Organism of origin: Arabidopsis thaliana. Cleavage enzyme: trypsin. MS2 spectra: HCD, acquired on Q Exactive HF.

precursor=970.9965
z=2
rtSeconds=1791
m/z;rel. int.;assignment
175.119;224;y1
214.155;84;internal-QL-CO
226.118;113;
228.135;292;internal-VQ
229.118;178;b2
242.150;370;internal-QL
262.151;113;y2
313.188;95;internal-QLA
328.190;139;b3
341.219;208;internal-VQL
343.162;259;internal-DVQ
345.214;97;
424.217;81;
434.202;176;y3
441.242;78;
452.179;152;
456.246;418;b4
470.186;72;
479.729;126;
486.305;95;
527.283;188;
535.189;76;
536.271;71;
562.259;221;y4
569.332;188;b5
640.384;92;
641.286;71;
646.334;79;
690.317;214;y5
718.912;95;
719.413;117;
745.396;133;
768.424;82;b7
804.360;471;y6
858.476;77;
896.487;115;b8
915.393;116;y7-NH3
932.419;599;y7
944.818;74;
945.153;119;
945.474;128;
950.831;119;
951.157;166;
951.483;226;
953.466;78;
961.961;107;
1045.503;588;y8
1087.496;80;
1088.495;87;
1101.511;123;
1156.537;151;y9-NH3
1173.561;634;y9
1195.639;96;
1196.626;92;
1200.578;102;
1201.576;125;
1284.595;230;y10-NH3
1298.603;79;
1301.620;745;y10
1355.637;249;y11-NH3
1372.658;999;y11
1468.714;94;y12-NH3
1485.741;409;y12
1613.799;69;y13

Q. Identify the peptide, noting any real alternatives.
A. IDVQLAQQLQNQQD(cam)SR
Certainty: 0.90

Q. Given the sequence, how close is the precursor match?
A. Computed m/z 970.9929, giving +3.7 ppm error.

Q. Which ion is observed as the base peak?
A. m/z 1372.658: y11, the last 11 residues (AQQLQNQQDSR), charge 1+.

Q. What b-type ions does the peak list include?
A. b2, b3, b4, b5, b7 and b8.

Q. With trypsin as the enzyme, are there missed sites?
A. There are none.